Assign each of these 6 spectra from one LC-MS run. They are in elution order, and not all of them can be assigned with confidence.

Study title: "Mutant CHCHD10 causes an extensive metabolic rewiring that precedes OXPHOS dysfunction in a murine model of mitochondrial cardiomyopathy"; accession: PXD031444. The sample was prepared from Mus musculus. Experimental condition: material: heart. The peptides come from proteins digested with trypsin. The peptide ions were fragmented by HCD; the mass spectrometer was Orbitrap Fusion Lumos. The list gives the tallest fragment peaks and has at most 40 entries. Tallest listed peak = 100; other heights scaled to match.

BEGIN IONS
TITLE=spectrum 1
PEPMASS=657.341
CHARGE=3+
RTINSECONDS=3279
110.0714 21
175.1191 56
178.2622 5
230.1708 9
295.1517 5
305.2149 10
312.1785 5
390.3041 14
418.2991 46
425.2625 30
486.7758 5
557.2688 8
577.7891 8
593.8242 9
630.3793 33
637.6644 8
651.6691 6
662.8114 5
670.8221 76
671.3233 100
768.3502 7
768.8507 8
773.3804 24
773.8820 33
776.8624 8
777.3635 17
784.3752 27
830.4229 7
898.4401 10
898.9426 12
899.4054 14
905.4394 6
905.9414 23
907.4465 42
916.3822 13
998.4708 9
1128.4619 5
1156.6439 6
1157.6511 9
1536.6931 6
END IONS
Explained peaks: y1 +R at 175.12, y2 +H at 312.18, y3 +I at 425.26, y6 +FD(-18.01)D at 784.38, y7 +D at 899.41, y8 +V at 998.47, y9(2+) +R at 577.79, y11(2+) +GE at 670.82, y13(2+) +PD at 776.86, b1 +(+304.21)-I at 418.30, b3 +PD at 630.38, b6(2+) +GER at 486.78, b8(2+) +VD at 593.82, b11(2+) +FD(-18.01)D at 773.38, y2-NH3 at 295.15, y13-NH3(2+) at 768.35, a1 at 390.30, parent-NH3(3+) at 651.67, immonium H at 110.07, whole tag at 305.21, y11(2+)+i at 671.32, y13-NH3(2+)+i at 768.85, b11(2+)+i at 773.88
Top candidate: (+304.21)-IPDGERVDFD(-18.01)DIHR [about even] / (+304.21)-IPDGERVDFDD(-18.01)IHR [about even]
Too few site-determining ions to place the modification firmly.
From protein: Troponin T, cardiac muscle (Tnnt2, P50752)
Location: 92-105

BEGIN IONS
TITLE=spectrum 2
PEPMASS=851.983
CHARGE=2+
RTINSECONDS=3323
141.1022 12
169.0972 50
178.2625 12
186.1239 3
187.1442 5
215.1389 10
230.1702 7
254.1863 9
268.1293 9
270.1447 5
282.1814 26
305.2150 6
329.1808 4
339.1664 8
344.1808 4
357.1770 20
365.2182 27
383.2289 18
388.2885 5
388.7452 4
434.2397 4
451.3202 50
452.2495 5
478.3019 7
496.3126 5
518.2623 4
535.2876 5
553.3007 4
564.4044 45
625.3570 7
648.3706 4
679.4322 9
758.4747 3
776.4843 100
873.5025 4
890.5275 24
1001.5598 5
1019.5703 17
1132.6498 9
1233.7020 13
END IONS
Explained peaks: y1 +K(+304.21) at 451.32, y2 +I at 564.40, y3 +D at 679.43, y4 +P at 776.48, y5 +N at 890.53, y6 +E at 1019.57, y7 +L at 1132.65, y8 +T at 1233.70, b4 at 357.18, y4-H2O at 758.47, y5-NH3 at 873.50, y6-H2O at 1001.56, b3-H2O at 268.13, b4-H2O at 339.17, b5-H2O at 452.25, b6-H2O at 553.30, a4 at 329.18, internal PA-CO at 141.10, internal PA at 169.10, internal IT-CO at 187.14, internal IT at 215.14, internal TPA at 270.14, internal PAI at 282.18, internal TLE at 344.18, internal TPAI at 383.23, internal PAITL at 496.31, internal PAITLE at 625.36, whole tag at 305.22
Top candidate: STPAITLENPDIK(+304.21) [almost certain]
PTMs: a TMTpro tag on K13
Elemental formula: C69[13C]7H128N16[15N]2O25
Backbone bonds with an ion: 9 of 12
From protein: NADH-cytochrome b5 reductase 3 (Cyb5r3, Q9DCN2)
Location: 30-42

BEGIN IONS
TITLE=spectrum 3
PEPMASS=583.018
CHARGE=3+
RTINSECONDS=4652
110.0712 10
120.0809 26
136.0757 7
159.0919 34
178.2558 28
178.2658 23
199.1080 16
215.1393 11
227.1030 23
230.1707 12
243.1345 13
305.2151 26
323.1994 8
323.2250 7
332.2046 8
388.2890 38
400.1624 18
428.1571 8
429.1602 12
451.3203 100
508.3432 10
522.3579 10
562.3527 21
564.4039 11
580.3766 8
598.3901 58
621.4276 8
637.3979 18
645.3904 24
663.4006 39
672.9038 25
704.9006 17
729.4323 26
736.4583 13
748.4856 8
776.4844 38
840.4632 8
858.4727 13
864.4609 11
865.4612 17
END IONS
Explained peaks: y1 +K(+304.21) at 451.32, y2 +F at 598.39, y3 +M at 729.43, y4 +E at 858.47, b2 +K(+304.21)E at 562.35, b3 +T at 663.40, b3(2+) at 332.20, b4 +L at 776.48, y2-H2O at 580.38, y4-H2O at 840.46, b3-H2O at 645.39, b3-H2O(2+) at 323.20, a4 at 748.49, internal TL at 215.14, internal LE at 243.13, immonium F at 120.08, whole tag at 305.22
Top candidate: K(+304.21)ETLLEMFK(+304.21) [highly likely]
PTMs: a TMTpro tag on K1 and a TMTpro tag on K9
Elemental formula: C68[13C]14H137N13[15N]4O21S
Backbone bonds with an ion: 7 of 8
From protein: Threonine--tRNA ligase 1, cytoplasmic (Tars1, Q9D0R2)
Location: 222-230

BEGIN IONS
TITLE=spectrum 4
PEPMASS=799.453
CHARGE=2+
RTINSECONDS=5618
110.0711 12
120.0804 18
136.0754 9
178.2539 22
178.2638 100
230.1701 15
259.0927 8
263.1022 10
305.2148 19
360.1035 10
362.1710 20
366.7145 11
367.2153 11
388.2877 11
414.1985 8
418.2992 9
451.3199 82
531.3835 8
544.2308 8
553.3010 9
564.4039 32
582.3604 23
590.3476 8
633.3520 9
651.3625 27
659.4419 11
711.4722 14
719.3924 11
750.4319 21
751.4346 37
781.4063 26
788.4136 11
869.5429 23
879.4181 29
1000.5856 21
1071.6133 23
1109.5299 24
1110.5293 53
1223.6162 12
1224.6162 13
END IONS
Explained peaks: y1 +K(+304.21) at 451.32, y2 +L at 564.40, y3 +F at 711.47, y5 +AS at 869.54, y6 +M at 1000.59, y7 +A at 1071.61, b5 at 414.20, immonium F at 120.08, whole tag at 305.21
Top candidate: GGELGLAMASFLK(+304.21) [almost certain]
PTMs: a TMTpro tag on K13
Elemental formula: C66[13C]7H121N15[15N]2O20S
Backbone bonds with an ion: 7 of 12

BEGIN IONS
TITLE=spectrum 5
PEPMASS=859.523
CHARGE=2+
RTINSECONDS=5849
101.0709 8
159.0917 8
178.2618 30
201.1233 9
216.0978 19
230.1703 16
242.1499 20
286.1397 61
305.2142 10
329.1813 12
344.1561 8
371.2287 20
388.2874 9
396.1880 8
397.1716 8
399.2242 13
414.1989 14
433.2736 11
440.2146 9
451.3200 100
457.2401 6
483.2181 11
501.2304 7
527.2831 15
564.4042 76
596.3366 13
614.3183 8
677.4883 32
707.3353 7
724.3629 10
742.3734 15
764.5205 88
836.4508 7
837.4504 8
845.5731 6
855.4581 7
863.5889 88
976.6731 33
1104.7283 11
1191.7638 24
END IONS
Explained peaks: y1 +K(+304.21) at 451.32, y2 +L at 564.40, y3 +L at 677.49, y4 +S at 764.52, y5 +V at 863.59, y6 +I at 976.67, y7 +Q at 1104.73, y8 +S at 1191.76, b3 +IGD at 286.14, b4 +L at 399.22, b5 +Q at 527.28, b6 +S at 614.32, b7 +Q at 742.37, b8 +I at 855.46, y5-H2O at 845.57, b7-H2O at 724.36, b8-H2O at 837.45, a4 at 371.23, internal SL at 201.12, internal QS at 216.10, internal LQ at 242.15, internal LQS at 329.18, internal QSQ at 344.16, internal GDLQ at 414.20, internal LQSQ at 457.24, immonium Q at 101.07, whole tag at 305.21
Top candidate: IGDLQSQIVSLLK(+304.21) [almost certain]
PTMs: a TMTpro tag on K13
Elemental formula: C71[13C]7H137N17[15N]2O23
Backbone bonds with an ion: 10 of 12
From protein: Collagen alpha-3(VI) chain (Col6a3, E9PWQ3)
Location: 1001-1013

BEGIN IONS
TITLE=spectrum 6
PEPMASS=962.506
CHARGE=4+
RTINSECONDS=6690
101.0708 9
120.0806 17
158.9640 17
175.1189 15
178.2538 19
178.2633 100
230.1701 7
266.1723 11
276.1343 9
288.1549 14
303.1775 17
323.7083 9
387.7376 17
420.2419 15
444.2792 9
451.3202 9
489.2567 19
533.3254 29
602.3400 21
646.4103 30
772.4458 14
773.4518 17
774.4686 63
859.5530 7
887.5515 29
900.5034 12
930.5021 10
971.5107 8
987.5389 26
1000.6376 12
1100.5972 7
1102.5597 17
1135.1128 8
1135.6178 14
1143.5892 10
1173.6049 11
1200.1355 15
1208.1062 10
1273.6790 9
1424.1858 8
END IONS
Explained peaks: y1 +R at 175.12, y2 +Q at 303.18, y3 +W at 489.26, y4 +L at 602.34, y6 +GL at 772.45, y7 +Q at 900.50, y8 +S at 987.54, y9 +D at 1102.56, y10 +A at 1173.60, y20(2+) at 1143.59, y21(2+) +E at 1208.11, y25(2+) at 1424.19, b1 +(+304.21)-D at 420.24, b2 +L at 533.33, b3 +L at 646.41, b4 +Q at 774.47, b5 +L at 887.55, b6 +L at 1000.64, b14(2+) at 930.50, b18(2+) at 1135.62, b19(2+) +E at 1200.14, a5 at 859.55, internal FQ at 276.13, immonium Q at 101.07, immonium F at 120.08
Top candidate: (+304.21)-DLLQLLGSC(+57.02)QEAARPQ(+0.98)LAEFQADSQGLLWQR [more likely than not] / (+304.21)-DLLQLLGSC(+57.02)QEAARPQLAEFQADSQGLLWQR with an M+1 precursor [less likely] / (+304.21)-DLLQLLGSC(+57.02)QEAARPQLAEFQ(+0.98)ADSQGLLWQR [less likely]
From protein: UMP-CMP kinase 2, mitochondrial (Cmpk2, Q3U5Q7)
Location: 145-175